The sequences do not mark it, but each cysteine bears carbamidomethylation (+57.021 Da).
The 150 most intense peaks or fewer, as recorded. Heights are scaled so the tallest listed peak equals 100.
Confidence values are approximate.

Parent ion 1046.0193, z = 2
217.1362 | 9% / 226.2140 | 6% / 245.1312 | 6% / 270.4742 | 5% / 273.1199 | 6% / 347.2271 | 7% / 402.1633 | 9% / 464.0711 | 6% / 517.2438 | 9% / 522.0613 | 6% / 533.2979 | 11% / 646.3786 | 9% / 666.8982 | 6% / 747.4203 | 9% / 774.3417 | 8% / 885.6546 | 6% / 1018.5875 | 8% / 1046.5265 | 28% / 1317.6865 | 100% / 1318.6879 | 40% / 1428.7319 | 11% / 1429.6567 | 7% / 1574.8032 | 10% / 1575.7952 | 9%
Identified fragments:
347.2271  y3
533.2979  y5
646.3786  y6
747.4203  y7
1018.5875  y10
1317.6865  y13
1574.8032  y15
245.1312  b2
517.2438  b5
774.3417  b7
1428.7319  y14-NH3
217.1362  a2
273.1199  internal SGQ
402.1633  internal SGQE
1318.6879  y13 isotope
1575.7952  y15 isotope
First choice: MISGQEQPDSGTITLGETVK
Certainty: 0.90
Elemental formula: C87H147N23O34S; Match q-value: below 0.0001; Stretches of unproven order: M1-I2, S3-Q5, E6-Q7, P8-S10, G11-I13, G16-E17, T18-K20

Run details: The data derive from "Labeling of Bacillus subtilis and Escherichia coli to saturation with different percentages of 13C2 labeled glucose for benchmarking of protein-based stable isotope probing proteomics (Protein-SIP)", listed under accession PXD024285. Organisms in this study: Escherichia coli and Bacillus subtilis subsp. subtilis 6051-HGW. Recorded for this sample: strain: K12; material: cells; medium: M9 minimal medium with glucose; treatment: glucose-2-13C labeling; dose: 0% 13C2 glucose (natural abundance). The sample was digested using trypsin. Tandem mass spectra were obtained on Q Exactive Plus by means of HCD fragmentation.